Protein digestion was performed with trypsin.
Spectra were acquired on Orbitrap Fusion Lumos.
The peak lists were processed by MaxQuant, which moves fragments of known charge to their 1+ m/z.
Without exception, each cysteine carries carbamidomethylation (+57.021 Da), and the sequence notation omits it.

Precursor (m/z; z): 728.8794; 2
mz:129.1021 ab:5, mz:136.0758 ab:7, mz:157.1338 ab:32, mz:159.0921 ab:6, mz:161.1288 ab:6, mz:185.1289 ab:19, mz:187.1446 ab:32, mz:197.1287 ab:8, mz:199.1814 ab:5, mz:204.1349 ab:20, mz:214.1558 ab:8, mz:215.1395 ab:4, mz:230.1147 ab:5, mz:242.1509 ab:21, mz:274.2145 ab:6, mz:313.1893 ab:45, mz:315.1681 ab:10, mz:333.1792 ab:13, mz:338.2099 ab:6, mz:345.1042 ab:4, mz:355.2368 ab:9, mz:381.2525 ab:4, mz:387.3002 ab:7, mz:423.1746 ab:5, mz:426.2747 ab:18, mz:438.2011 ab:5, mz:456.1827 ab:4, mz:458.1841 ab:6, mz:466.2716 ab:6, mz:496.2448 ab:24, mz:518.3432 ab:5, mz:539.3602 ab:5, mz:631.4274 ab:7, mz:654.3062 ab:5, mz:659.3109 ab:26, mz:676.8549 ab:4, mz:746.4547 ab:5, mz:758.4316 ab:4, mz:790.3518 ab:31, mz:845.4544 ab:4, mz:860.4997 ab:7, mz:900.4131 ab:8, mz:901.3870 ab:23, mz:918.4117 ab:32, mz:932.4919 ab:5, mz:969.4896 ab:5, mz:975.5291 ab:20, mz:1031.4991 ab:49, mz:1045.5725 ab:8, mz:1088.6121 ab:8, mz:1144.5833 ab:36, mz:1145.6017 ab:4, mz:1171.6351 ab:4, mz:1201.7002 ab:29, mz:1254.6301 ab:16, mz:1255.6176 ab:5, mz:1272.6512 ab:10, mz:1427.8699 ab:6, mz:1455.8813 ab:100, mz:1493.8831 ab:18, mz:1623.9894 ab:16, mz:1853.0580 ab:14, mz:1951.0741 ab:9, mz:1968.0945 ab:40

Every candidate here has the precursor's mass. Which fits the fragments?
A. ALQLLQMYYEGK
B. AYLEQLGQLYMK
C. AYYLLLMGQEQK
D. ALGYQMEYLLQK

Choose A, ALQLLQMYYEGK.

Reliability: high
Peak labels: y1-H2O (129.1021), Y immonium (136.0758), a2 (157.1338), b2 (185.1289), y2 (204.1349), int LQ-CO (214.1558), int LQ (242.1509), b3 (313.1893), y3-H2O (315.1681), y3 (333.1792), int LQL (355.2368), int QMY (423.1746), b4 (426.2747), int YYE (456.1827), y4 (496.2448), b5 (539.3602), y5 (659.3109), y6 (790.3518), y7-NH3 (901.3870), y7 (918.4117), y8 (1031.4991), y9 (1144.5833), y10-H2O (1254.6301), y10-NH3 (1255.6176), y10 (1272.6512)